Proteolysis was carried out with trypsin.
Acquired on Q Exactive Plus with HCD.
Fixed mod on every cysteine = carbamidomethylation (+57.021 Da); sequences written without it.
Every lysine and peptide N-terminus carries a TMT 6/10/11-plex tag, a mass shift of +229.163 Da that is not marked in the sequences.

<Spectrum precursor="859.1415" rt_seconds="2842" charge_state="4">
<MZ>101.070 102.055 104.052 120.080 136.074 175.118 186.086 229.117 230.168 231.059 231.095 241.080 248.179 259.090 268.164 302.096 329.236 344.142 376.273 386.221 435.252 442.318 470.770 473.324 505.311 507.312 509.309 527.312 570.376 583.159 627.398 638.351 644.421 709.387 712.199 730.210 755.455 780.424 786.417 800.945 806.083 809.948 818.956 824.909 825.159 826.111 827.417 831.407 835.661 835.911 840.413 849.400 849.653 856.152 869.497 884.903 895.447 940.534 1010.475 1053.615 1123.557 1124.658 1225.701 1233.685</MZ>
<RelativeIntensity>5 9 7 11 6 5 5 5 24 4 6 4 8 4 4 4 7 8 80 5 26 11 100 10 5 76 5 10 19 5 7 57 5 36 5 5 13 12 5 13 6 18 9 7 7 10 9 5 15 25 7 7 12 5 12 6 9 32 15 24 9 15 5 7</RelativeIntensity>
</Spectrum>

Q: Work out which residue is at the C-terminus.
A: Lysine, i.e. K.

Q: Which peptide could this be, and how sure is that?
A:
  VLQGQNALATEEDGS[Phospho]DDEELDDAAMMK 95%

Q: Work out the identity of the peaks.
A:
* 101.07 = imm(Q)
* 102.06 = imm(E)
* 104.05 = imm(M)
* 186.09 = int. QG
* 229.12 = int. LD
* 230.17 = cleaved tag
* 231.06 = int. DD
* 231.10 = int. TE
* 241.08 = int. EE-H2O
* 259.09 = int. EE
* 302.10 = int. EDG
* 329.24 = b1+
* 344.14 = int. LDD
* 376.27 = y1+
* 442.32 = b2+
* 507.31 = y2+
* 570.38 = b3+
* 627.40 = b4+
* 638.35 = y3+
* 709.39 = y4+
* 755.46 = b5+
* 780.42 = y5+
* 869.50 = b6+
* 895.45 = y6+
* 940.53 = b7+
* 1010.48 = y7+
* 1053.62 = b8+
* 1123.56 = y8+
* 1124.66 = b9+
* 1225.70 = b10+

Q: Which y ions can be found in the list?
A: y1, y2, y3, y4, y5, y6, y7 and y8.

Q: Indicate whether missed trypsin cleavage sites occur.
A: No missed sites.